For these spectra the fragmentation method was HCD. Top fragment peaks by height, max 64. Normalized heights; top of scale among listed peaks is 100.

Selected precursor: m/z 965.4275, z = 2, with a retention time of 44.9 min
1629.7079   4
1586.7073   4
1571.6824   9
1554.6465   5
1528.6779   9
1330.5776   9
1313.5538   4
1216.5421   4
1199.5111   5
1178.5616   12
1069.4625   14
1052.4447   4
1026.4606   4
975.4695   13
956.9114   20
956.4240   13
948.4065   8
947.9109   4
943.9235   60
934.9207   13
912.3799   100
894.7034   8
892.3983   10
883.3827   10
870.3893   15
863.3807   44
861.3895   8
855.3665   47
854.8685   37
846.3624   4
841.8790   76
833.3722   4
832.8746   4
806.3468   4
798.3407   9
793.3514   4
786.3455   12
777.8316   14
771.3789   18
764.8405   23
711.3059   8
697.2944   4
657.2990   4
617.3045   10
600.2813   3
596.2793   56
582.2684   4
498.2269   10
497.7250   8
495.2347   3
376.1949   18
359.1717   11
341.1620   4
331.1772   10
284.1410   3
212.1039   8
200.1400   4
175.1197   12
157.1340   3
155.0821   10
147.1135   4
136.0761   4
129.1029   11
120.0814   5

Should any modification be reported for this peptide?
Yes. Present: citrullination on R10.

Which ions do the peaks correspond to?
imm(F) = 120.0814; imm(Y) = 136.0761; internal GP = 155.0821; y1 = 175.1197; internal GPG = 212.1039; b3-18 = 284.1410; a4 = 331.1772; b4-18 = 341.1620; b4 = 359.1717; y4 = 376.1949; b6-18 = 495.2347; b7-18 = 582.2684; y6 = 596.2793; b7 = 600.2813; b8-17 = 697.2944; y7 = 711.3059; b16(2+) = 777.8316; y16(2+) = 786.3455; y8 = 798.3407; b17(2+) = 806.3468; y18-17(2+) = 854.8685; y9 = 855.3665; b9 = 861.3895; y18(2+) = 863.3807; y19-17(2+) = 883.3827; y10 = 912.3799; prec-18(2+) = 956.4240; prec-17(2+) = 956.9114; y11-17 = 1052.4447; y11 = 1069.4625; y12-17 = 1199.5111; y12 = 1216.5421; y13-17 = 1313.5538; y13 = 1330.5776; b16 = 1554.6465; y16 = 1571.6824

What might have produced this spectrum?
FGPGPGSNFR[Deamidated]GGSDGYGSGR
Confidence in the match: almost certain, 99%
Other contenders: none in contention

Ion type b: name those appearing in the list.
b4, b7, b9, b16 and b17.

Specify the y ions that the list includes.
y1, y4, y6, y7, y8, y9, y10, y11, y12, y13, y16 and y18.